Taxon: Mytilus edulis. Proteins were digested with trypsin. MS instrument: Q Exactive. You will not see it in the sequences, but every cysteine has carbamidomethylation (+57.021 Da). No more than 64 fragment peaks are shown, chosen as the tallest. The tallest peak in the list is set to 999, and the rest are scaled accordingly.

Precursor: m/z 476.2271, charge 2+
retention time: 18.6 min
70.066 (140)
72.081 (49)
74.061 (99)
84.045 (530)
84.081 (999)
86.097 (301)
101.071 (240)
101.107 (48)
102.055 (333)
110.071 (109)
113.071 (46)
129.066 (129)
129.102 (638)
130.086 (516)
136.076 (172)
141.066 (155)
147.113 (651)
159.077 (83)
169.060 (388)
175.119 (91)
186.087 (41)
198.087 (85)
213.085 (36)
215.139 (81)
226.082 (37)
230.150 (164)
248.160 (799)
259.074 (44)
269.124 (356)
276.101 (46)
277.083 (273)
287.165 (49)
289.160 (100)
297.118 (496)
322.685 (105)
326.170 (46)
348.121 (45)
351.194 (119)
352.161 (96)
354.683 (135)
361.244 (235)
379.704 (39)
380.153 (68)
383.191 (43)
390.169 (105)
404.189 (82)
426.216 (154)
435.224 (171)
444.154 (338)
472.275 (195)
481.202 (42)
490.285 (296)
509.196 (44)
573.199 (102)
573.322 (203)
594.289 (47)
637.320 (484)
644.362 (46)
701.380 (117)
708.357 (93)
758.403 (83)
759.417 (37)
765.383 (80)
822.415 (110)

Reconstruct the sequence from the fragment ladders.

From precursor m/z 476.2271 and charge 2+, the neutral mass comes to 950.440 Da.

We read the y series from the C-terminus, starting from water plus a proton (19.018):
y1 147.113: +128.095 = K
y2 248.160: +101.047 = T
y3 361.244: +113.084 = L/I
y4 490.285: +129.041 = E
y5 637.320: +147.035 = M(+15.99)
y6 708.357: +71.037 = A
y7 765.383: +57.026 = G
Intact peptide (MH+) less the final y ion: 186.06 = maybe W, or A + D, or E + G; order not shown

Putting the steps together: <gap 186.06>GAM(ox)ELTK. This is not a full sequence. L = Leu or Ile.

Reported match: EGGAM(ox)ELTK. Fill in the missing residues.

186.06: EG, 186.064 by calculation
Whole peptide: calculated 950.438 Da, measured 950.440.

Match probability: 0.99
Peaks accounted for:
* 147.113 = y1
* 248.160 = y2
* 361.244 = y3
* 490.285 = y4
* 637.320 = y5
* 708.357 = y6
* 354.683 = y6(2+)
* 765.383 = y7
* 383.191 = y7(2+)
* 129.102 = y1-H2O
* 130.086 = y1-NH3
* 230.150 = y2-H2O
* 472.275 = y4-H2O
* 573.322 = y5-CH4SO
* 644.362 = y6-CH4SO
* 322.685 = y6-CH4SO(2+)
* 701.380 = y7-CH4SO
* 351.194 = y7-CH4SO(2+)
* 758.403 = y8-CH4SO
* 169.060 = b2-H2O
* 226.082 = b3-H2O
* 297.118 = b4-H2O
* 444.154 = b5-H2O
* 573.199 = b6-H2O
* 102.055 = a1
* 159.077 = a2
* 101.071 = GA-CO internal
* 129.066 = GA internal
* 186.087 = GGA internal
* 215.139 = LT internal
* 259.074 = M(ox)E-H2O internal
* 276.101 = GAM(ox) internal
* 277.083 = M(ox)E internal
* 348.121 = AM(ox)E internal
* 390.169 = M(ox)EL internal
* 74.061 = imm(T)
* 84.045 = imm(E-H2O)
* 84.081 = imm(K-NH3)
* 86.097 = imm(L/I)
* 101.107 = imm(K)